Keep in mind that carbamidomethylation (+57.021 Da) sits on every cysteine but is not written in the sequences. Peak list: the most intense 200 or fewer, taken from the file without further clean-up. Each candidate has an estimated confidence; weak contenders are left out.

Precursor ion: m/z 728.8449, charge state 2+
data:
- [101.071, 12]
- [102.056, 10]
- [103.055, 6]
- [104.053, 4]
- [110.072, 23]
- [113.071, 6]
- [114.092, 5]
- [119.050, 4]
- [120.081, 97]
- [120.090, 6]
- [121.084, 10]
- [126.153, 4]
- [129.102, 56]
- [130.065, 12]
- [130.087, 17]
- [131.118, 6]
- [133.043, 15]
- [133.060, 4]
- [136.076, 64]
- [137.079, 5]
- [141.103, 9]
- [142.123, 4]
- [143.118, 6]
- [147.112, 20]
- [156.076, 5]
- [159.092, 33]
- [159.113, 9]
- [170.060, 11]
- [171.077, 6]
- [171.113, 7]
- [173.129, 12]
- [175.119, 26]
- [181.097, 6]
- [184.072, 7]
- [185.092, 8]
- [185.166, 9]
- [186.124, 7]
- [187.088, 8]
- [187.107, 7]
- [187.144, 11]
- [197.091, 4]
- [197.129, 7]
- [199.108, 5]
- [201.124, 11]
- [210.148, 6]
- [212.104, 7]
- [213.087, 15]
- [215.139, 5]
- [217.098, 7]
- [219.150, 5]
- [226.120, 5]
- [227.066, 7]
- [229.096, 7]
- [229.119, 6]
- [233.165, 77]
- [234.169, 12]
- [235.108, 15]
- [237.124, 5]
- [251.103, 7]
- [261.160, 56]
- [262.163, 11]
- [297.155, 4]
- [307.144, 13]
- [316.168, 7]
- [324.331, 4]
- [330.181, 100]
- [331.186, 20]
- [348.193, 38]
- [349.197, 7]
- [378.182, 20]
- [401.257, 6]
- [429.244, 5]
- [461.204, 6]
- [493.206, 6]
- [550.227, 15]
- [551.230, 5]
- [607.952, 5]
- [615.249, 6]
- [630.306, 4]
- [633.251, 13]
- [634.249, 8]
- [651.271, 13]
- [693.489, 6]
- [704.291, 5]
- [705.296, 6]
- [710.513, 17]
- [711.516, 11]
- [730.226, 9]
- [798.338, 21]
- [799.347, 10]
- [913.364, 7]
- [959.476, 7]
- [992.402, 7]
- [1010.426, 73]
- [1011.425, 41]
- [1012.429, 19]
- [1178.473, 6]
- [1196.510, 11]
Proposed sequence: LFSVPDFTGDACK
Reliability: firm
Also possible: n/a
Matched intensity: 63%
Species: Elysia crispata
Observed mass: 1455.675 Da
Order taken from the database: L1-F2
What each peak is: 330.181 b3-H2O, 120.081 Imm-F, 233.165 a2, 1010.426 y9, 129.102 y1-H2O, 261.160 b2, 1011.425 y9+i, 348.193 b3, 798.338 y7, 378.182 y3, 331.186 b3-H2O+i, 147.112 y1, 1012.429 y9+2i, 130.087 y1-NH3, 213.087 PD internal, 235.108 FS internal, 133.043 Imm-C(cam), 550.227 y5, 633.251 y6-H2O, 651.271 y6, 307.144 y2, 234.169 a2+i, 262.163 b2+i, 1196.510 y11, 121.084 Imm-F+i, 799.347 y7+i, 159.113 SV-CO internal, 185.092 PD-CO internal, 349.197 b3+i, 992.402 y9-H2O, 913.364 y8, 217.098 FS-H2O internal, 197.129 VP internal, 187.107 SV internal, 493.206 y4, 461.204 PDFT internal, 551.230 y5+i, 429.244 b4-H2O

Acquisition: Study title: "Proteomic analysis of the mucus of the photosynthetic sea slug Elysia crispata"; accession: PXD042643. Sample source (organism): Elysia crispata. The study characterises the protein composition of mucus secreted by the photosynthetic sea slug Elysia crispata. Mucus was collected from laboratory-reared adults as three pooled samples (seven animals each) to assess sampling reproducibility and annotate mucus protein functions. Sample details: material: mucus; time: adult. Protease used: trypsin. The instrument in this experiment was Q Exactive; ions were fragmented by HCD.